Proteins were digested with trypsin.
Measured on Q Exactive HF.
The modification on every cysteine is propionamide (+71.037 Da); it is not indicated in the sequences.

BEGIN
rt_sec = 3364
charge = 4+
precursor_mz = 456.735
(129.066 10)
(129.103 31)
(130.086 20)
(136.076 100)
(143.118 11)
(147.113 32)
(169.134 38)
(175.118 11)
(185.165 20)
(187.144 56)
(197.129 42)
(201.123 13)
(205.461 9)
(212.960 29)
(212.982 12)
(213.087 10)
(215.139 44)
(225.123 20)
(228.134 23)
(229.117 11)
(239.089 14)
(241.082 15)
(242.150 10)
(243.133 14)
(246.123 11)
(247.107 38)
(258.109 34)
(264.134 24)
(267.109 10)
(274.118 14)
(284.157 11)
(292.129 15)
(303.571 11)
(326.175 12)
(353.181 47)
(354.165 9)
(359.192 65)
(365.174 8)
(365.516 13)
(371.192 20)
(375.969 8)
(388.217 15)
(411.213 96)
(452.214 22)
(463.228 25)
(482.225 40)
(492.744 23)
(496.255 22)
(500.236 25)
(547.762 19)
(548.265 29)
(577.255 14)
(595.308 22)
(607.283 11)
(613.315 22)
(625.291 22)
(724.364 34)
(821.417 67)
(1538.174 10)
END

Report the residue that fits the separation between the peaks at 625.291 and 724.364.
The gap is 99.073, which matches valine (V), residue mass 99.068.

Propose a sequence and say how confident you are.
ELQELVQYPVEHPDK [high, 99%]

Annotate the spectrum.
y1 +K: 147.113
y3 +PD: 359.192
y4 +H: 496.255
y5 +E: 625.291
y6 +V: 724.364
y7 +P: 821.417
y7^2+: 411.213
y8^2+ +Y: 492.744
b2 +EL: 243.133
b3 +Q: 371.192
b4 +E: 500.236
b5 +L: 613.315
y1-H2O: 129.103
y1-NH3: 130.086
y5-H2O: 607.283
y9-H2O^2+: 547.762
y9-NH3^2+: 548.265
b2-H2O: 225.123
b3-H2O: 353.181
b3-NH3: 354.165
b4-H2O: 482.225
b5-H2O: 595.308
a2: 215.139
internal-PV-CO: 169.134
internal-PV: 197.129
internal-VE-CO: 201.123
internal-PD: 213.087
internal-VQ: 228.134
internal-VE: 229.117
internal-LQ: 242.150
internal-QE: 258.109
internal-QY-CO: 264.134
internal-EH: 267.109
internal-QY: 292.129
internal-PVEH: 463.228
Imm-Y: 136.076

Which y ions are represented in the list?
y1, y3, y4, y5, y6, y7 and y8.

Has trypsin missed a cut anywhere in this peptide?
None.

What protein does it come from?
Transitional endoplasmic reticulum ATPase (VCP, Q3ZBT1), residues 488 to 502.

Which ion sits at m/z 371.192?
m/z 371.192 is due to b3, that is, the first 3 residues (ELQ), charge 1+.